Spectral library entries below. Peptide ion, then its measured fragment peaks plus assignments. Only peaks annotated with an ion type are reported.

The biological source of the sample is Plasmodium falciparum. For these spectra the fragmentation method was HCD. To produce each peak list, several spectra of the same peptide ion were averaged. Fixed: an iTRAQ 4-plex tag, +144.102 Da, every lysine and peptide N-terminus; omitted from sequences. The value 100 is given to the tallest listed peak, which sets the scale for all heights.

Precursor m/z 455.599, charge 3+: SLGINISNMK
145.109	26	cleaved tag
183.113	6	int IS-H2O
201.124	5	int IS
202.083	8	int SN
204.146	6	a_1
232.142	22	b_1
291.216	79	y_1
317.232	5	a_2
345.227	14	b_2
402.248	100	b_3
404.248	5	y_2-H2O
422.257	34	y_2
487.338	20	a_4
515.333	35	b_4
519.273	13	y_3-NH3
536.301	19	y_3
601.382	5	a_5
606.306	7	y_4-NH3
623.333	20	y_4
629.377	54	b_5
Probability correct: 99%

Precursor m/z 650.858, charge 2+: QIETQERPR
145.107	6	cleaved tag
175.119	9	y_1
254.161	6	y_2-H2O
272.172	11	y_2
273.167	7	b_1
386.252	4	b_2
428.273	16	y_3
515.297	17	b_3
557.316	4	y_4
598.332	12	b_4-H2O
641.852	21	p-H2O²⁺
642.347	100	p-NH3²⁺
726.389	4	b_5-H2O
744.400	5	b_5
769.396	5	y_6-NH3
786.423	11	y_6
873.445	12	b_6
898.438	5	y_7-NH3
915.466	5	y_7
1028.548	5	y_8
1029.546	6	b_7
Probability correct: 99%

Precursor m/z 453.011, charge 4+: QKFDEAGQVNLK
101.072	11	imm Q
102.056	5	imm E
129.067	6	int AG
145.109	19	cleaved tag
291.217	100	y_1
346.723	5	b_3²⁺
404.237	91	b_4²⁺
404.301	35	y_2
468.759	48	b_5²⁺
501.320	21	y_3-NH3
504.278	25	b_6²⁺
518.346	21	y_3
532.789	22	b_7²⁺
596.819	14	b_8²⁺
600.394	4	y_4-NH3
807.468	6	b_4
1064.570	5	b_7
Probability correct: 99%